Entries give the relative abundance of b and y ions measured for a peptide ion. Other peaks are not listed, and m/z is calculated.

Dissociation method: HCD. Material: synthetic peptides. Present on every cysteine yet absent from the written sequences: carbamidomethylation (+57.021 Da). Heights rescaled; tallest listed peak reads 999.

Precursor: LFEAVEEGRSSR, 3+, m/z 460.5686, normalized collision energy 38
175.119 201 y1
261.160 124 b2
262.151 52 y2
281.656 308 y5++
346.178 277 y6++
349.183 125 y3
390.202 9 b3
410.699 126 y7++
460.233 222 y8++
461.239 8 b4
495.752 759 y9++
560.273 999 y10++
562.306 47 y5
633.807 475 y11++
691.348 30 y6
820.391 61 y7
919.459 25 y8
990.496 14 y9

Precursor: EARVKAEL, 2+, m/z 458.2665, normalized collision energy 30
132.102 251 y1
201.087 335 b2
261.145 80 y2
292.679 15 b5++
328.198 243 b6++
332.182 42 y3
357.188 152 b3
358.227 7 y6++
392.719 999 b7++
393.745 429 y7++
456.257 159 b4
460.277 66 y4
559.345 40 y5
584.352 655 b5
655.389 497 b6
715.446 46 y6
784.431 289 b7
786.483 28 y7

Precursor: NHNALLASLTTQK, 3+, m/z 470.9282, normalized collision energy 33
147.113 66 y1
219.098 8 b4++
252.109 332 b2
275.171 139 y2
275.640 28 b5++
295.679 18 y5++
332.182 20 b6++
339.195 8 y6++
366.152 177 b3
367.701 11 b7++
376.219 260 y3
411.217 10 b8++
437.189 969 b4
477.267 536 y4
550.273 999 b5
590.351 219 y5
663.357 360 b6
677.383 507 y6
734.394 67 b7
748.420 411 y7
821.426 41 b8
861.504 75 y8

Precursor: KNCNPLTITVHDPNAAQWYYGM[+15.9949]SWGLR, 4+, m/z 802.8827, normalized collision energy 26
175.119 14 y1
307.639 4 b5++
345.224 14 y3
493.232 19 y8++
531.304 8 y4
559.279 11 b15+++
574.763 9 y9++
582.958 5 b16+++
618.336 14 y5
667.803 9 y10++
687.671 9 b18+++
697.348 9 b12++
727.356 5 b6
745.875 5 b13++
765.371 18 y6
796.379 6 b20+++
802.896 999 b14++
815.387 5 b21+++
822.393 62 y7
838.415 27 b15++
873.933 32 b16++
937.963 87 b17++
985.456 57 y8
1031.002 23 b18++
1112.534 12 b19++
1148.519 27 y9
1334.599 10 y10

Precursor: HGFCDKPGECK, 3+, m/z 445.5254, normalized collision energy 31
147.113 114 y1
195.088 245 b2
251.597 32 b4++
295.634 441 y5++
307.143 300 y2
342.156 195 b3
359.681 63 y6++
373.158 23 b6++
417.195 26 y7++
421.684 46 b7++
436.186 31 y3
450.195 37 b8++
493.208 216 y4
497.210 80 y8++
502.187 161 b4
514.716 99 b9++
570.744 50 y9++
590.260 999 y5
594.732 52 b10++
617.214 483 b5
718.355 32 y6
745.309 124 b6
833.382 34 y7
993.413 31 y8

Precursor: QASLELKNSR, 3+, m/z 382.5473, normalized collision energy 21
175.119 28 y1
200.103 23 b2
252.648 90 y4++
262.151 30 y2
309.190 486 y5++
373.711 449 y6++
376.194 278 y3
430.253 300 y7++
473.769 999 y8++
486.261 9 b9++
504.289 119 y4
509.288 215 y9++
529.262 14 b5
617.373 71 y5
746.416 44 y6

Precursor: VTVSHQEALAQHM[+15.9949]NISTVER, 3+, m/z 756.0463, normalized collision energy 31
175.119 355 y1
201.123 573 b2
304.162 92 y2
551.769 584 y9++
591.310 781 y5
651.317 506 y11++
651.333 506 b12++
652.341 172 b6
704.394 157 y6
807.899 387 y14++
818.437 999 y7
852.421 207 b8
871.928 440 y15++
940.458 521 y16++
965.472 873 y8
983.974 366 y17++
1033.508 364 y18++
1036.542 404 b10
1102.531 177 y9
1164.601 406 b11

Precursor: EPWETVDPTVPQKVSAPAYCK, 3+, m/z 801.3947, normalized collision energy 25
147.113 41 y1
227.103 31 b2
307.143 60 y2
413.182 29 b3
470.207 28 y3
512.268 52 y9++
542.225 25 b4
624.824 893 y11++
638.297 124 y5
674.358 64 y12++
709.334 62 y6
724.882 30 y13++
742.341 37 b6
773.408 999 y14++
796.366 262 y7
830.922 627 y15++
857.368 86 b7
880.456 470 y16++
895.434 99 y8
930.980 716 y17++
931.470 747 b17++
995.501 230 y18++
1023.529 49 y9
1088.541 150 y19++
1154.536 58 b10
1248.641 197 y11

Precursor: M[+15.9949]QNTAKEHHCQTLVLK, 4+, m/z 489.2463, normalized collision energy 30
147.113 999 y1
260.197 500 y2
276.101 73 b2
359.265 417 y3
431.247 90 y7++
472.349 224 y4
478.716 76 b8++
488.598 57 y12+++
494.879 79 b12+++
499.776 473 y8++
522.280 90 y13+++
560.295 374 y14+++
568.306 303 y9++
573.397 217 y5
602.981 165 y15+++
632.827 269 y10++
696.874 186 y11++
701.456 77 y6
732.393 84 y12++
741.814 277 b12++
798.356 206 b13++
861.486 251 y7

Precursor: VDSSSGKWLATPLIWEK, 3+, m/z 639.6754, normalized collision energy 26
147.113 65 y1
215.103 536 b2
276.155 47 y2
302.135 78 b3
389.167 18 b4
393.231 671 y6++
424.201 21 b8++
443.755 199 y7++
462.235 224 y3
476.199 9 b5
480.743 32 b9++
516.261 60 b10++
533.220 7 b6
566.785 61 b11++
575.319 149 y4
661.315 37 b7
688.403 103 y5
692.903 21 y11++
721.414 41 y12++
728.396 7 b14++
764.930 110 y13++
785.456 999 y6
808.446 106 y14++
821.435 46 b15++
847.394 122 b8
851.962 660 y15++
885.957 5 b16++
886.503 264 y7
909.475 345 y16++
957.540 240 y8
960.479 80 b9
1031.516 144 b10
1070.625 72 y9
1132.563 93 b11
1256.704 68 y10
1342.700 6 b13